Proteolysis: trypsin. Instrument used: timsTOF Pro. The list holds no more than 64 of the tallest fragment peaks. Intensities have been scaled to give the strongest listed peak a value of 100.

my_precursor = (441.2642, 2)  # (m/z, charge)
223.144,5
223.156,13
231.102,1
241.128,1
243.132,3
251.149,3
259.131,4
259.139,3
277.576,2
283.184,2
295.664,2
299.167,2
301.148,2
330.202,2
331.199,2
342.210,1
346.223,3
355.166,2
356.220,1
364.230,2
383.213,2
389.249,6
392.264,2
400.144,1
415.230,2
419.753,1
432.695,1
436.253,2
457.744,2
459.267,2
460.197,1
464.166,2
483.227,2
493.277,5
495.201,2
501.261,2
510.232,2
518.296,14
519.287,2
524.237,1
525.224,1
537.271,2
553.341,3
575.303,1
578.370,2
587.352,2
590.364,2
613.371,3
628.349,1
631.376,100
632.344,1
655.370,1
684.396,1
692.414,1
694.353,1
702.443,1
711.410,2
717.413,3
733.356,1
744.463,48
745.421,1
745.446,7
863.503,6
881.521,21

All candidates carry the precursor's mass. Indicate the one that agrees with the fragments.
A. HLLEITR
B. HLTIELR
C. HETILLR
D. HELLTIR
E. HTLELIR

Candidate A. b and y ion matches: 7 for A, 3 for B, 2 for C, 3 for D and 2 for E.

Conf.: 0.99
Annotation:
a2	223.156
internal LE	243.132
b2	251.149
y2-NH3	259.139
b3-H2O	346.223
internal LLE	356.220
b3	364.230
y3	389.249
b4	493.277
y4-NH3	501.261
y4	518.296
y5-H2O	613.371
y5	631.376
y6	744.463
precursor	881.521